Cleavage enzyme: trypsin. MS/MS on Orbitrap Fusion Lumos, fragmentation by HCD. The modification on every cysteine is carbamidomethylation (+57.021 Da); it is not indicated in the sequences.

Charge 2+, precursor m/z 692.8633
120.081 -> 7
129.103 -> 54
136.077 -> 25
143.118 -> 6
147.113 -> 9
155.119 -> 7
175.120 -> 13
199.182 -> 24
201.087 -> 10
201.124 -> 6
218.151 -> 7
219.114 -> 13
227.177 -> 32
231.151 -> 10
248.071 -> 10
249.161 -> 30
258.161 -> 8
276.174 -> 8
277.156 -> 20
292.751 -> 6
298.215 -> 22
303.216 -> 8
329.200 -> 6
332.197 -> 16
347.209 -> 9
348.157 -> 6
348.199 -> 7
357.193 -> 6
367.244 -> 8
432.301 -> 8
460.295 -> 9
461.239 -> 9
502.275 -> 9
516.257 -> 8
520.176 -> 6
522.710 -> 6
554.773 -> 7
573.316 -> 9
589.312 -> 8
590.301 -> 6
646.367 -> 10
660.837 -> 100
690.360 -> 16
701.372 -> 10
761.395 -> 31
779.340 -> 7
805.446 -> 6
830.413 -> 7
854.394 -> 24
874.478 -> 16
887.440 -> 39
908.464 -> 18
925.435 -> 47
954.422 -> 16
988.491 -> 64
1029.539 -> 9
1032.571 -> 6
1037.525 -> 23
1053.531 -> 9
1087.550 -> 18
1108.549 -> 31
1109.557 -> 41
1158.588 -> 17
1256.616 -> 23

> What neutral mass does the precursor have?
Applying (m/z − 1.00728) × 2 yields 1383.712 Da.

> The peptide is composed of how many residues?
12 residues.

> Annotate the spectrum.
120.081 [imm F]; 129.103 [y(1)-H2O]; 136.077 [imm Y]; 147.113 [y(1)]; 201.124 [y(2)-NH3]; 218.151 [y(2)]; 258.161 [b(2)-H2O]; 276.174 [b(2)]; 329.200 [b(3)-H2O]; 332.197 [y(3)]; 347.209 [b(3)]; 432.301 [a(4)]; 460.295 [b(4)]; 461.239 [y(4)]; 854.394 [y(7)]; 925.435 [y(8)]; 1053.531 [b(9)]; 1109.557 [y(10)]; 1256.616 [y(11)]

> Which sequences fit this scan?
#1 KFAIAYTEENAK: 99%

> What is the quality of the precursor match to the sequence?
Expected m/z 692.8590; deviation +6.2 ppm.

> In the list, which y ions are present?
y1, y2, y3, y4, y7, y8, y10 and y11.

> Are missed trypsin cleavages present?
Cleavage did not occur after K1; the total is 1.